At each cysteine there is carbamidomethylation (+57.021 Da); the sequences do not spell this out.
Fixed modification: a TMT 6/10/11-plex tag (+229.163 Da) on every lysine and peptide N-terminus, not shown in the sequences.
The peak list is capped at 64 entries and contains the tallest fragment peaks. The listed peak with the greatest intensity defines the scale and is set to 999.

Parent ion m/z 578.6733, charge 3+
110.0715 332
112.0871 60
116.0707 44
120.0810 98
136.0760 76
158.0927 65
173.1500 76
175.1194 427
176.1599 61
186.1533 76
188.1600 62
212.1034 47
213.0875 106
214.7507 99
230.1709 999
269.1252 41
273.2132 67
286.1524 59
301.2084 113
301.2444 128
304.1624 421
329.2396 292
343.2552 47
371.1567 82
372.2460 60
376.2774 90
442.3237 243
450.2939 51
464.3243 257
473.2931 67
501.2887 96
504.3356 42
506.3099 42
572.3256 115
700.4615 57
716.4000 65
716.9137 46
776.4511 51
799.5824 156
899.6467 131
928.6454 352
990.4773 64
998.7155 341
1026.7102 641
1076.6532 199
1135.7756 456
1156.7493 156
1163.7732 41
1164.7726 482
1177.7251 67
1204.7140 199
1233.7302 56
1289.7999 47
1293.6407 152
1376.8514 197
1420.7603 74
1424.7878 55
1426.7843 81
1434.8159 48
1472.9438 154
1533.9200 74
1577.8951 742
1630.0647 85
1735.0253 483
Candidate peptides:
* AAEAFKQLNQR, 99%
Modifications: only the fixed ones
Elemental formula: C71[13C]8H130N20[15N]2O21
Theoretical neutral mass: 1732.9990 Da
Explained intensity: 25%
Backbone bonds with an ion: 7 of 10
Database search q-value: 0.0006
Protein: Epidermal growth factor receptor kinase substrate 8-like protein 2 (EPS8L2, Q9H6S3)
Location: 276-286
Measured neutral mass: 1732.998 Da
Fragment ions: imm(R-NH3) at 112.0871, imm(F) at 120.0810, y1-NH3 at 158.0927, y1 at 175.1194, whole tag at 230.1709, a1 at 273.2132, y2-NH3 at 286.1524, b1 at 301.2084, b2 at 372.2460, a3 at 473.2931, b3 at 501.2887, b4 at 572.3256, b6 at 1076.6532, b7 at 1204.7140, y8 at 1233.7302

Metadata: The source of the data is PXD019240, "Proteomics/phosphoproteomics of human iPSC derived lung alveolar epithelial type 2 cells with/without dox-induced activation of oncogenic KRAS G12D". This one is from Homo sapiens. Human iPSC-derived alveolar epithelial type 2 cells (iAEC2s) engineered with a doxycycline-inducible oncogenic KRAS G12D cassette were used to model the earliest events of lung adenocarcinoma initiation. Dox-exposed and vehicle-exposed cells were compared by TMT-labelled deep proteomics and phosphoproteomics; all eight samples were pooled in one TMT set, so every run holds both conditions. Recorded for this sample: strain: iPSC line with NKX2-1 GFP and SFTPC tdTomato reporters; material: iPSC-derived alveolar epithelial type 2 cells; genotype: doxycycline-inducible KRAS G12D in AAVS1; extract: whole proteome; tmt mix: doxycycline vs vehicle. The protease here was trypsin. Recorded on Q Exactive HF-X. Fragment peaks have been charge-reduced to 1+ wherever their charge could be determined.